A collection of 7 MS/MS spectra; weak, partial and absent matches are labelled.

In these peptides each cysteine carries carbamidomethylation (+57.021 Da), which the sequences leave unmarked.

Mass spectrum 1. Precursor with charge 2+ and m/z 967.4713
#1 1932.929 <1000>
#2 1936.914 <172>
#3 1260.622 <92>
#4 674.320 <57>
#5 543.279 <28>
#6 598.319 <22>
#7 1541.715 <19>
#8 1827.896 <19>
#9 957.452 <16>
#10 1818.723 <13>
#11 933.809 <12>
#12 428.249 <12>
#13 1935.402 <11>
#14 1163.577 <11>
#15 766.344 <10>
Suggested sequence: VK[+72.0211]QDMPPPGGYGPIDYK (very weak, 35%)
Peak identities:
1163.577 → y11
1260.622 → y12
428.249 → b3
543.279 → b4
674.320 → b5

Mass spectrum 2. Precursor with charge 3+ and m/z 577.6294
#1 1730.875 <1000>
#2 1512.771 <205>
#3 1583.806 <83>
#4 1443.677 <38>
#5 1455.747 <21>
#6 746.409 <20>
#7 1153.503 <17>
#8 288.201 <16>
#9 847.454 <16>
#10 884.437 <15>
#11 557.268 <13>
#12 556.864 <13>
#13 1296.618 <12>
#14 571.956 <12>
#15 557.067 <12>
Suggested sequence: FAGDKDHLTK[+86.0368]EDLR (weak, 40%)
Peak identities:
288.201 → y2
746.409 → y5
847.454 → y6
1455.747 → y11
1512.771 → y12
1583.806 → y13
1443.677 → b12
571.956 → parent-NH3+++
1730.875 → parent

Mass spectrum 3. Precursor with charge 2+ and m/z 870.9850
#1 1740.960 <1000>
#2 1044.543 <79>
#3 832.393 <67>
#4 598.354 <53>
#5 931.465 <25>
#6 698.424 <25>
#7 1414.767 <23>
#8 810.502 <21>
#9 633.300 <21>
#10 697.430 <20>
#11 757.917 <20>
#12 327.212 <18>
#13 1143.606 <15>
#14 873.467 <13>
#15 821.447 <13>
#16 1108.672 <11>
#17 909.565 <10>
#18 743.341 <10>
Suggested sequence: VAGVAK[+72.0211]VLVAQHDAYK (weak, 40%)
Peak identities:
633.300 → y5
832.393 → y7
931.465 → y8
1044.543 → y9
1143.606 → y10
1414.767 → y12
821.447 → y15++
598.354 → b6
697.430 → b7
810.502 → b8
909.565 → b9
1108.672 → b11
743.341 → y6-H2O
1740.960 → parent

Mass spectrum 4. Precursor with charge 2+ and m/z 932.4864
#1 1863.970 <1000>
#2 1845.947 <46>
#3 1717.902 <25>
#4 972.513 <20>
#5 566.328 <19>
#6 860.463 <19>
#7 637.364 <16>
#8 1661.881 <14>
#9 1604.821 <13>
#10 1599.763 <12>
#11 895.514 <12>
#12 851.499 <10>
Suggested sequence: TTHLIAK[+86.0368]EEMIHNLQ (weak, 40%)
Peak identities:
1661.881 → y13
566.328 → b5
637.364 → b6
851.499 → b7
1604.821 → b13
1717.902 → b14
1863.970 → parent

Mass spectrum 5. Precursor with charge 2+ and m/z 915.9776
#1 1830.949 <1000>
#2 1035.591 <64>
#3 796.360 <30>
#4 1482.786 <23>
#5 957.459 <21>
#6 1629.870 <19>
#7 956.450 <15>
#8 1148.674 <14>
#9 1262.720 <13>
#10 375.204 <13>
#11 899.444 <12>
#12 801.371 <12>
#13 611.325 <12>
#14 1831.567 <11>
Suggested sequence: SNFGYNIPLK[+86.0368]HLADR (very weak, 35%)
Peak identities:
611.325 → y5
1035.591 → y8
1148.674 → y9
1262.720 → y10
1629.870 → y13
796.360 → b7
1830.949 → parent

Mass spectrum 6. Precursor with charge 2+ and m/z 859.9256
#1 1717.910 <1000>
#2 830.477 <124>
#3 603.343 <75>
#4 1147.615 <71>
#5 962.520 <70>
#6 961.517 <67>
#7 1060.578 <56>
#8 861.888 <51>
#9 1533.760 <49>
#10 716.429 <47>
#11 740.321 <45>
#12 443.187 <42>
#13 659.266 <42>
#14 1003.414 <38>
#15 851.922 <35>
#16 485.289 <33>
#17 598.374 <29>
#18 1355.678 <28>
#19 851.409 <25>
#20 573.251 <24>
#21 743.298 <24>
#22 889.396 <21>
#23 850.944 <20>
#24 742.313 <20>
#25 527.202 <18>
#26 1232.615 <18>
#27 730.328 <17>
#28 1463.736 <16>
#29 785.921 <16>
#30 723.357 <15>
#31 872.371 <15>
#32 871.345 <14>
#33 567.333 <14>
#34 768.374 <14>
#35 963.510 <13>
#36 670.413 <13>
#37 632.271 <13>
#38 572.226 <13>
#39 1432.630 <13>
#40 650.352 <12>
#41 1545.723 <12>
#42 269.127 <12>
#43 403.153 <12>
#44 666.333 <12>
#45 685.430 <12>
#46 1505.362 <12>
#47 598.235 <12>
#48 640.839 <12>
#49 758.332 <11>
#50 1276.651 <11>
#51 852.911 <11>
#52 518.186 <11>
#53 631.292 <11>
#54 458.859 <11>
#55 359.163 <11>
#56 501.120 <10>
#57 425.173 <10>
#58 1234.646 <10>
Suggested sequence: ANAGEESVMNLDK[+72.0211]LR (strong, 90%)
Modifications: lactylation on K13
Error: +3.6 ppm
Intensity explained: 33%
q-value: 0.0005
Peak identities:
603.343 → y4
716.429 → y5
830.477 → y6
961.517 → y7
1060.578 → y8
1147.615 → y9
1276.651 → y10
1533.760 → y13
443.187 → b5
572.226 → b6
659.266 → b7
758.332 → b8
1003.414 → b10
723.357 → y12-NH3++
425.173 → b5-H2O
740.321 → b8-H2O
851.409 → parent-NH3++
962.520 → y7 13C

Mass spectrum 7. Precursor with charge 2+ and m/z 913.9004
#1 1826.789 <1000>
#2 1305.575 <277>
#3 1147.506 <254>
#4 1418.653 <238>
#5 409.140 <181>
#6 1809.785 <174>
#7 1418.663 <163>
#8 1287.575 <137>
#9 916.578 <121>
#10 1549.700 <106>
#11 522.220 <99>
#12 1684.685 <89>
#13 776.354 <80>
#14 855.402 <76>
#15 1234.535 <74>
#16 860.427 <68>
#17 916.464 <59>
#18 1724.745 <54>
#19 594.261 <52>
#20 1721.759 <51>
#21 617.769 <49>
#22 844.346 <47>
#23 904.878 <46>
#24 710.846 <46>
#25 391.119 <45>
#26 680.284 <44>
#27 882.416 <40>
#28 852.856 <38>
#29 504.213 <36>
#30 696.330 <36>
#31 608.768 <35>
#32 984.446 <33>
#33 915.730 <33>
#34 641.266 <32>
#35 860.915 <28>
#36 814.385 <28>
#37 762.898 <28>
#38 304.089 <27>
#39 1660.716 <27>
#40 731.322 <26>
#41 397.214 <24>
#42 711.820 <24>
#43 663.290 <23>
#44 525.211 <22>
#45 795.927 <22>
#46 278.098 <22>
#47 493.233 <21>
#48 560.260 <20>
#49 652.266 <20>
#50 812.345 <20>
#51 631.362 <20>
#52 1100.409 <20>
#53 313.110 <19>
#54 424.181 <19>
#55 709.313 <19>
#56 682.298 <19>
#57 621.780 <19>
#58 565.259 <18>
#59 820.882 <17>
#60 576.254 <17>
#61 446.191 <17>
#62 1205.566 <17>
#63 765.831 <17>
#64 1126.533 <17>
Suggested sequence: M[+15.9949]VEHQK[+86.0368]EYSAIMN[+0.9840]GS (strong, 90%)
Modifications: oxidation on M1, hydroxyisobutyrylation on K6 and deamidation on N13
Error: -0.0 ppm
Intensity explained: 61%
Peak identities:
278.098 → y3
409.140 → y4
522.220 → y5
680.284 → y7
641.266 → b5
855.402 → b6
984.446 → b7
1147.506 → b8
1234.535 → b9
617.769 → b9++
1305.575 → b10
1418.663 → b11
1549.700 → b12
1721.759 → b14
504.213 → y5-H2O
565.259 → b8-H2O++
608.768 → b9-H2O++
1287.575 → b10-H2O
852.856 → b14-NH3++
904.878 → parent-H2O++
1826.789 → parent

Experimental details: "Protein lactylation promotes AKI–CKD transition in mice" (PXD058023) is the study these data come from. The sample is from Mus musculus. For digestion, trypsin was used. Tandem mass spectra were obtained on timsTOF Pro. Peaks come from MaxQuant's processed lists, in which most multiply charged fragments are given as 1+.